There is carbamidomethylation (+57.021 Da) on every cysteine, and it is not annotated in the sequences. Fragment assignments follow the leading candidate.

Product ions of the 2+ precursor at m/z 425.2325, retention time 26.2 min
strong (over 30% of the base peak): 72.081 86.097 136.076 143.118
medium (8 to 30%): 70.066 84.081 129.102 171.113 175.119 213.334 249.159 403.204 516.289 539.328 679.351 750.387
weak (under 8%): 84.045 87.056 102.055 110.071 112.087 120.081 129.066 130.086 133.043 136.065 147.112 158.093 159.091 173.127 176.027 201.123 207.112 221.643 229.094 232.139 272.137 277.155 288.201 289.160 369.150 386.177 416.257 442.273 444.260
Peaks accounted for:
- 72.081: V immonium
- 86.097: L/I immonium
- 87.056: N immonium
- 112.087: R-NH3 immonium
- 136.076: Y immonium
- 143.118: a2
- 158.093: y1-NH3
- 171.113: b2
- 175.119: y1
- 229.094: int. NN
- 249.159: int. YI-CO
- 272.137: y2-NH3
- 277.155: int. YI
- 289.160: y2
- 386.177: y3-NH3
- 403.204: y3
- 516.289: y4
- 679.351: y5
- 750.387: y6
Rank 1: VAYINNR
Assignment confidence: confident, 99%
Next best: n/a
Formula: C37H60N12O11; Calculated monoisotopic mass: 848.4505 Da; Precursor mass error: -0.0 ppm; Intensity explained: 75%; Backbone bonds with an ion: 6 of 6; Protein match: Calsyntenin C-terminal domain-containing protein (DPMN_047792, A0A9D4DAD5); Residues: 33-39; Precursor neutral mass: 848.450 Da; Order not shown by the fragments: none

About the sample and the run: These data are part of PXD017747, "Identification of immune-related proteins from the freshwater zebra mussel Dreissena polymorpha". The material is from Dreissena polymorpha. Proteins were proteolysed with trypsin. Data were collected on Q Exactive HF.